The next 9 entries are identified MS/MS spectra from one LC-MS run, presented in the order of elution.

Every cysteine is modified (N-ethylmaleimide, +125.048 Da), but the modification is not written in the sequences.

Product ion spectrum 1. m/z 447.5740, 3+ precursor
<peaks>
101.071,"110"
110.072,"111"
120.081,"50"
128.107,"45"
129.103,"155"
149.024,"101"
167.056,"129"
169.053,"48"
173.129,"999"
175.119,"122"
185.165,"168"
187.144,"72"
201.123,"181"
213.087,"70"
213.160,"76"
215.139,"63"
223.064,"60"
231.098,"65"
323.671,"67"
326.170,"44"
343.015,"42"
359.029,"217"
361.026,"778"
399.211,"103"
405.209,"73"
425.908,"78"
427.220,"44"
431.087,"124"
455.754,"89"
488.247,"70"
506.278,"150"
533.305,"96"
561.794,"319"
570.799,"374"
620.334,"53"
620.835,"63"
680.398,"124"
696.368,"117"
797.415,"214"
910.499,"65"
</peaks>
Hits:
* TVETITYKTER | almost certain
Bonds covered: 9 of 10
Peak labels: a_2 (173.129); y_1 (175.119); internal TI-28 (187.144); b_2 (201.123); internal ET-18 (213.087); internal TI (215.139); internal ET (231.098); y_6^2 (399.211); y_3 (405.209); y_7^2 (455.754); y_8^2 (506.278); y_4 (533.305); y_9-18^2 (561.794); y_9^2 (570.799); y_10^2 (620.334); y_10^2 13C (620.835); y_5 (696.368); y_6 (797.415); y_7 (910.499)

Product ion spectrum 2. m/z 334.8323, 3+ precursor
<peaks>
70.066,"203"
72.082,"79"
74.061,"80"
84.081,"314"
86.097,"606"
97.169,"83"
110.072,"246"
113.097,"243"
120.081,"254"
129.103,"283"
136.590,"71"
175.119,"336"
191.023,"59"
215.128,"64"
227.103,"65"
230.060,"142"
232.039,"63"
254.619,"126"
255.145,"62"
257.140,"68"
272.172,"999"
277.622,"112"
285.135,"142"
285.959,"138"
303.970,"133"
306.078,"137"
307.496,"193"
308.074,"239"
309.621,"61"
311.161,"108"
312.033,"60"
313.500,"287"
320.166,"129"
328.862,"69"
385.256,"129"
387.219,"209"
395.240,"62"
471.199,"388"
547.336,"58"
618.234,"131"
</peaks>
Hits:
* HFADM[Oxidation]LPR | almost certain
Bonds covered: 5 of 7
Peak labels: Imm-P (70.066); Imm-L/I (86.097); Imm-H (110.072); Imm-F (120.081); y_2^2 (136.590); y_1 (175.119); y_2-17 (255.145); a_2 (257.140); y_2 (272.172); b_2 (285.135); b_5^2 (309.621); precursor-64^3 (313.500); y_3 (385.256); b_4 (471.199); b_5 (618.234)

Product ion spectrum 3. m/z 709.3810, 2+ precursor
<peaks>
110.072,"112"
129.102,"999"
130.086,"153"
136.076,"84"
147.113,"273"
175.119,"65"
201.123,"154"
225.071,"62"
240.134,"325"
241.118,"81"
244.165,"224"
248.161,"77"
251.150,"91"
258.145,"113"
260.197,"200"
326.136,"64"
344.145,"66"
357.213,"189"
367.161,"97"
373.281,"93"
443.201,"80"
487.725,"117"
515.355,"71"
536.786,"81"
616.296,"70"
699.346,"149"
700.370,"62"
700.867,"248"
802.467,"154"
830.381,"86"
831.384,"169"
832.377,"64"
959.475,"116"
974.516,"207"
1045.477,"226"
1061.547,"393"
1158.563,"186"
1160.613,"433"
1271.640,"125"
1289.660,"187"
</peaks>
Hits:
* KEVSGDASEAALLK | almost certain
Bonds covered: 10 of 13
Peak labels: y_1-18 (129.102); y_1-17 (130.086); y_1 (147.113); b_2-18 (240.134); b_2-17 (241.118); b_2 (258.145); y_2 (260.197); b_3 (357.213); y_3 (373.281); b_9-18^2 (443.201); b_10^2 (487.725); y_5 (515.355); b_6 (616.296); precursor-18^2 (700.370); precursor-17^2 (700.867); y_8 (802.467); y_10 (974.516); b_11 (1045.477); y_11 (1061.547); b_12 (1158.563); y_12 (1160.613); b_13 (1271.640); y_13 (1289.660)

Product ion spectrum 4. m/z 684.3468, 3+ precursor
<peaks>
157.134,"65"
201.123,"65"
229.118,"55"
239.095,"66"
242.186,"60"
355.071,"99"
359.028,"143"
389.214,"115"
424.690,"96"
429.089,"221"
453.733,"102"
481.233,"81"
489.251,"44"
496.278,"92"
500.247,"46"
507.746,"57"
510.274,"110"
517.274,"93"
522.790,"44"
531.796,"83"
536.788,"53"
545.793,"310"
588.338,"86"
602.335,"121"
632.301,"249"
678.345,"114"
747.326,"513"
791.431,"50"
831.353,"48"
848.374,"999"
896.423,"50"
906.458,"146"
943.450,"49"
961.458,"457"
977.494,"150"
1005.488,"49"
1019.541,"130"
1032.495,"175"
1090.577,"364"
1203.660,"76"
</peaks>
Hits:
* IKKYEEDLALTDDQNQK | almost certain
Bonds covered: 10 of 16
Peak labels: internal DL-28 (201.123); internal DL (229.118); b_2 (242.186); y_3 (389.214); y_7^2 (424.690); b_7^2 (453.733); y_8^2 (481.233); y_4-17 (500.247); y_9-18^2 (507.746); b_8^2 (510.274); y_4 (517.274); b_9-18^2 (536.788); b_9^2 (545.793); b_10^2 (602.335); y_5 (632.301); precursor-18^3 (678.345); y_6 (747.326); b_6 (791.431); y_7-17 (831.353); y_7 (848.374); y_15-18^2 (896.423); b_7 (906.458); y_8-18 (943.450); y_8 (961.458); b_8 (1019.541); y_9 (1032.495); b_9 (1090.577); b_10 (1203.660)

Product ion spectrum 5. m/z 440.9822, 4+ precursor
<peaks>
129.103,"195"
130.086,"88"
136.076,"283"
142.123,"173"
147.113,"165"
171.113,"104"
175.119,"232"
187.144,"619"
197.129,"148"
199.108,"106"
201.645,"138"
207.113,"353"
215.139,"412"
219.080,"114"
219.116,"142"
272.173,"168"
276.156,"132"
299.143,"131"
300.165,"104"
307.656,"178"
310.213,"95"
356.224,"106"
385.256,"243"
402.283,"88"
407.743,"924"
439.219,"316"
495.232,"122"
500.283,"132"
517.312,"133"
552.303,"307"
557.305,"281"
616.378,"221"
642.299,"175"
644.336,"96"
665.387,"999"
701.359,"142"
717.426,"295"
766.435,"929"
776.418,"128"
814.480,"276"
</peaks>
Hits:
* ATHGQFASFPTVDVKR | almost certain
Bonds covered: 8 of 15
Peak labels: y_1 (175.119); y_3^2 (201.645); y_3-17 (385.256); y_3 (402.283); y_7^2 (407.743); b_5 (495.232); y_4-17 (500.283); y_4 (517.312); y_5 (616.378); b_6 (642.299); y_6 (717.426); y_7 (814.480)

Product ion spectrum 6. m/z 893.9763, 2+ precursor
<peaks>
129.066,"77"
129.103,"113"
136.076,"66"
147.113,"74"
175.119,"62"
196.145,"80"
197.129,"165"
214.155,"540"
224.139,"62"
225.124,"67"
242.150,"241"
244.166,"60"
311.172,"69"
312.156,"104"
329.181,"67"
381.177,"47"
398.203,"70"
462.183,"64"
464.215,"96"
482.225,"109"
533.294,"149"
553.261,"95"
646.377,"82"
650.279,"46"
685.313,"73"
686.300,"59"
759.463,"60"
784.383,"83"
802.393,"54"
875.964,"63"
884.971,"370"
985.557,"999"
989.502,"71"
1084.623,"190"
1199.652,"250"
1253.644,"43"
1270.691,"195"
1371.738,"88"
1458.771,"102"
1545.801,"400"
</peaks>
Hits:
* QISSTADVPELLGTVEK | almost certain
Bonds covered: 11 of 16
Peak labels: y_1-18 (129.103); y_1 (147.113); internal VP (197.129); a_2 (214.155); b_2-18 (224.139); b_2-17 (225.124); b_2 (242.150); b_3-18 (311.172); b_3-17 (312.156); b_3 (329.181); b_4-18 (398.203); y_5 (533.294); y_6 (646.377); b_7-18 (685.313); b_7-17 (686.300); y_7 (759.463); b_8-18 (784.383); b_8 (802.393); precursor-18^2 (884.971); y_9 (985.557); y_10 (1084.623); y_11 (1199.652); y_12 (1270.691); y_13 (1371.738); y_14 (1458.771); y_15 (1545.801)

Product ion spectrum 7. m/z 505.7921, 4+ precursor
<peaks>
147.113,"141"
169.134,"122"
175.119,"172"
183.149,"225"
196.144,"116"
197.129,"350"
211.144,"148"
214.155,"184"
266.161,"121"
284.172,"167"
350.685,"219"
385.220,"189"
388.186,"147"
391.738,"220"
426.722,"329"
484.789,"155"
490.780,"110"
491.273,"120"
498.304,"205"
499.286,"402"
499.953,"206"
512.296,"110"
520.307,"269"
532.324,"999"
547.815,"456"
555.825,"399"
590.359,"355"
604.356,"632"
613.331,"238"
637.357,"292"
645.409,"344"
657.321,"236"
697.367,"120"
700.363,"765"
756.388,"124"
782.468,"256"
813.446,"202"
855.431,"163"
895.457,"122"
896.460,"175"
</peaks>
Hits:
* KEGGLGDVKIPLLSDLTHK | almost certain
Bonds covered: 11 of 18
Peak labels: y_1 (147.113); internal IP-28 (183.149); internal IP (211.144); y_2-18 (266.161); y_2 (284.172); y_6^2 (350.685); y_3 (385.220); y_4 (498.304); b_10^2 (499.286); y_9^2 (512.296); b_11^2 (547.815); b_12^2 (604.356); y_5 (613.331); b_7 (657.321); y_6 (700.363); b_8 (756.388); y_7 (813.446)

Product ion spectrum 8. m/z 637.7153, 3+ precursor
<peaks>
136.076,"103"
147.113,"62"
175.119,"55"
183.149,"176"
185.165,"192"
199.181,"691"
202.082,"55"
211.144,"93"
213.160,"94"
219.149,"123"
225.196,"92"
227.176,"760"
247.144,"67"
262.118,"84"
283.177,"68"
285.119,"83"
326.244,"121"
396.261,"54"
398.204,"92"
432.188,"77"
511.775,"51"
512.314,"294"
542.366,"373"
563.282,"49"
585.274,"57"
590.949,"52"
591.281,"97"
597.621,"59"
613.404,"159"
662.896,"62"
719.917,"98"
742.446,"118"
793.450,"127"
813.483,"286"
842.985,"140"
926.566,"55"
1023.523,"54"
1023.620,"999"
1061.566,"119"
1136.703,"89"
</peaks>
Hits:
* LLVFNSTLPIAEAPGKLK | almost certain
Bonds covered: 12 of 17
Peak labels: y_1 (147.113); internal LP-28 (183.149); internal LV-28 (185.165); a_2 (199.181); internal NS (202.082); internal LP (211.144); internal LV (213.160); internal VF-28 (219.149); b_2 (227.176); internal VF (247.144); internal FN (262.118); internal PGK (283.177); b_3 (326.244); internal PGKL (396.261); y_10^2 (512.314); y_5 (542.366); y_6 (613.404); y_13^2 (662.896); y_14^2 (719.917); y_7 (742.446); y_15^2 (793.450); y_8 (813.483); y_16^2 (842.985); y_9 (926.566); y_10 (1023.620); y_11 (1136.703)

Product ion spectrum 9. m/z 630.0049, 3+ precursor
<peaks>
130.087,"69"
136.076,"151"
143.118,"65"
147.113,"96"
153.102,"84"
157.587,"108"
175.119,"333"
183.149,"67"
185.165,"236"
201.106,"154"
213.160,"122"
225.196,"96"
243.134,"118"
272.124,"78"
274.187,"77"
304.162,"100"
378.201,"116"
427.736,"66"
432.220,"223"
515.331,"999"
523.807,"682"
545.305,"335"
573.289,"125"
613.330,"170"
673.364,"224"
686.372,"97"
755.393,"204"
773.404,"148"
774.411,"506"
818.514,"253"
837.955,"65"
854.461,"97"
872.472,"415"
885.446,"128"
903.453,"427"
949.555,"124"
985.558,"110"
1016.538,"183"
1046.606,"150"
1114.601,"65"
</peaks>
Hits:
* KSEDLISVLETQLQER | almost certain
Bonds covered: 11 of 15
Peak labels: y_1 (175.119); internal VL-28 (185.165); internal VL (213.160); internal LE (243.134); y_2 (304.162); b_7-18^2 (378.201); b_8-18^2 (427.736); y_3 (432.220); y_4 (545.305); b_5 (573.289); y_5 (673.364); b_6 (686.372); b_7-18 (755.393); b_7 (773.404); y_6 (774.411); b_8-18 (854.461); b_8 (872.472); y_7-18 (885.446); y_7 (903.453); b_9 (985.558); y_8 (1016.538); b_10 (1114.601)

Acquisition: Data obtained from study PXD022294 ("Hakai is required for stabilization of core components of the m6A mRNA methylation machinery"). Sample: Drosophila melanogaster. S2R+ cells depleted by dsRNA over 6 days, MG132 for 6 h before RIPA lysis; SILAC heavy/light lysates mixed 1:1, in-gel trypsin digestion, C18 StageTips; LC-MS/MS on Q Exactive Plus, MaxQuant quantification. Experimental condition: strain: S2R+; material: cells; genotype: control knockdown (lacZ dsRNA). Protease: trypsin. Mass spectrometer Q Exactive Plus, fragmentation HCD.